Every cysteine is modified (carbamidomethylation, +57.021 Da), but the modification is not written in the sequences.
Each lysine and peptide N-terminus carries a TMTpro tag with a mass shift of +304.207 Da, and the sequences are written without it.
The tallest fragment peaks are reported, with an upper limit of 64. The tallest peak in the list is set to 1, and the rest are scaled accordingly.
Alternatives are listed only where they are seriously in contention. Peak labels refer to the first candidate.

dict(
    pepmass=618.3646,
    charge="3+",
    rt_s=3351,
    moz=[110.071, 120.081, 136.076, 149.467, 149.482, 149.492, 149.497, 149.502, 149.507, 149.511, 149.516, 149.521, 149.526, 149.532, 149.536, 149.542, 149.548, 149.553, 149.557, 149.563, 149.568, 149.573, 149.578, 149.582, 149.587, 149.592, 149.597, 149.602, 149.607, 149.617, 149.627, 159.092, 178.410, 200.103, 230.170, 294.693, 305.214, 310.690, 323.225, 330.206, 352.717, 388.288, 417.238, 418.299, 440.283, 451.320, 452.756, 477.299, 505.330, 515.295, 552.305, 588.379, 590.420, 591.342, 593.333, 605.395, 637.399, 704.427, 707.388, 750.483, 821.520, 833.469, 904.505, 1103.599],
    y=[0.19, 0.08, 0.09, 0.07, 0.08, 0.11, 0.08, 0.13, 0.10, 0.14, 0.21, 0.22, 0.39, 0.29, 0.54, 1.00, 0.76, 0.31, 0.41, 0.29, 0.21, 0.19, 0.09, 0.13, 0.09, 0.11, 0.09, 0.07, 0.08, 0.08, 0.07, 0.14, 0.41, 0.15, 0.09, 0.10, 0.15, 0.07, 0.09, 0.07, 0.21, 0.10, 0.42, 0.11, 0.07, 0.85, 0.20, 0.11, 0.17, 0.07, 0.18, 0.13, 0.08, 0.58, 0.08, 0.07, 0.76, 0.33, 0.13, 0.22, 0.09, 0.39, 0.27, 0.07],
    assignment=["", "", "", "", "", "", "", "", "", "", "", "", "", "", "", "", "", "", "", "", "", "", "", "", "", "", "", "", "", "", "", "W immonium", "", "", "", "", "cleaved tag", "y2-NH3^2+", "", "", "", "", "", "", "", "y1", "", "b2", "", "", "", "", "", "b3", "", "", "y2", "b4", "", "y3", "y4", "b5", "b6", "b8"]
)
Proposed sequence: TANLEAQALWK (high, 99%)
Monoisotopic mass: 1852.0704 Da
Error: +0.9 ppm
Cleavages seen: 9 of 10
Specificity: one end was not made by the enzyme
Stretches of unproven order: T1-A2

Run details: The specimen is from Homo sapiens. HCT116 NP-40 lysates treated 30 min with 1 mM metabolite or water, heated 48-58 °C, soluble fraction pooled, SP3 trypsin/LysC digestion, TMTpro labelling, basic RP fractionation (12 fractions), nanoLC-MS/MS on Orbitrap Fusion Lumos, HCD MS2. Sample conditions: strain: HCT116; material: cell lysate; extract: soluble fraction after 48-58 °C heat gradient; multiplexed treatments: water control, O-acetyl-ADP-ribose, ADP-ribose, nicotinamide, NAD, AMP (1 mM each). The digest was prepared with trypsin. The spectra come from Orbitrap Fusion Lumos, and fragmentation was by HCD.